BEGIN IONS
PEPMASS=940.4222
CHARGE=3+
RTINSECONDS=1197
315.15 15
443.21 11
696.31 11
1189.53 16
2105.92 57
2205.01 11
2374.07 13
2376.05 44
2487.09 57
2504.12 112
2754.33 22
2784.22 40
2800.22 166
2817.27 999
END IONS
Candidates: {"WQEGNVFSC[+57.0215]SVM[+15.9949]HEALHNHYTQK at M+1": "50%", "WQEGNVFSC[+57.0215]SVM[+15.9949]HEALHN[+0.9840]HYTQK": "5%"}
Peak labels for the leading candidate: y21 (2504.12), b2 (315.15), y21-NH3 (2487.09), b6-H2O (696.31)

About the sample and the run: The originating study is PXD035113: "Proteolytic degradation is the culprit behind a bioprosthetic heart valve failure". Material from Homo sapiens was analysed. For digestion, trypsin was used. Instrument used: maXis.